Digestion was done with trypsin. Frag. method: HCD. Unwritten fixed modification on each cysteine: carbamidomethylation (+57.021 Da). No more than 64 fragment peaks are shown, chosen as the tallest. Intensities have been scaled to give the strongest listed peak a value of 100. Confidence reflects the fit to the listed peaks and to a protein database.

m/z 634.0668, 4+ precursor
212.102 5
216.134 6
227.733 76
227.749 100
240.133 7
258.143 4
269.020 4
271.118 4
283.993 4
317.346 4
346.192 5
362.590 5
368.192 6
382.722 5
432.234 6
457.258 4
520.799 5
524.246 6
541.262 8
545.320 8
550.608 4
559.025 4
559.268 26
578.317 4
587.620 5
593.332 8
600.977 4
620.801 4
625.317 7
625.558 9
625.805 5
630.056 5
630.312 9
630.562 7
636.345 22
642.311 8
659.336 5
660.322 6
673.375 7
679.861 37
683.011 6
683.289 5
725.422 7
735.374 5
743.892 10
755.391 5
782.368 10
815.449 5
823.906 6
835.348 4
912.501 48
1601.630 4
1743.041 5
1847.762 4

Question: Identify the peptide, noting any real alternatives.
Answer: EKETATLNCQSSGSKPAAQLAWR
Confidence: almost certain, 99%

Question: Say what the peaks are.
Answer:
- 912.501: y8
- 679.861: y13 2+
- 559.268: b5
- 636.345: y12 2+
- 743.892: y14 2+
- 642.311: b6-H2O
- 545.320: y4
- 541.262: b15 3+
- 240.133: b2-H2O
- 625.317: y17 3+
- 673.375: y5
- 524.246: b9 2+
- 216.134: int SK
- 823.906: y15 2+
- 368.192: int PAAQ
- 432.234: y3
- 660.322: b6
- 587.620: y16 3+
- 520.799: y9 2+
- 815.449: y7
- 735.374: y14-NH3 2+
- 755.391: b7-H2O
- 258.143: b2

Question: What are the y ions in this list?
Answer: y3, y4, y5, y7, y8, y9, y12, y13, y14, y15, y16 and y17.

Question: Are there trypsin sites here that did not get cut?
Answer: 1, namely after K2.

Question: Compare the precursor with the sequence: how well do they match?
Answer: Compared with the calculated m/z (634.0670), the error amounts to -0.4 ppm.